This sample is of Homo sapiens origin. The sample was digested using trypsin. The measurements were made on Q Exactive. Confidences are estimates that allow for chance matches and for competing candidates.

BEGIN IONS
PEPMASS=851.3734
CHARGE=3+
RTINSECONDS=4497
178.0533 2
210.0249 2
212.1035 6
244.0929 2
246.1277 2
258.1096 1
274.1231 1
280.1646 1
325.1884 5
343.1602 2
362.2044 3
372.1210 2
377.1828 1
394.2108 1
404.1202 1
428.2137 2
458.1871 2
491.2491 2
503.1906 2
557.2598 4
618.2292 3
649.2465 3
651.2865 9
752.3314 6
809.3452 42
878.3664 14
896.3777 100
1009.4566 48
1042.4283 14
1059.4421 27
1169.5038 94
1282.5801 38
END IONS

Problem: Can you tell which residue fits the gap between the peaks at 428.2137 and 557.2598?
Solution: Taking the difference yields 129.0461, in agreement with glutamate (E), residue mass 129.0426.

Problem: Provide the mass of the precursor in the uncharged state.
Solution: By the relation M = (m/z − 1.00728) × 3, M is 2551.098 Da.

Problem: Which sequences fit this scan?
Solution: VDVNEC(cam)DLNPNIC(cam)LSGTC(cam)ENTK
Confidence: 99%

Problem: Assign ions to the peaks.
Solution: {"y_3": 362.2044, "y_4": 491.2491, "y_4++": 246.1277, "y_5": 651.2865, "y_6": 752.3314, "y_7": 809.3452, "y_8": 896.3777, "y_9": 1009.4566, "y_10": 1169.5038, "y_11": 1282.5801, "b_4": 428.2137, "b_5": 557.2598, "b_9": 1059.4421, "y_8-H2O": 878.3664, "b_9-NH3": 1042.4283, "internal NP": 212.1035, "internal NE": 244.0929, "internal IC(cam)": 274.1231, "internal LNP": 325.1884, "internal VNE": 343.1602, "internal DVNE": 458.1871, "internal VNEC(cam)": 503.1906}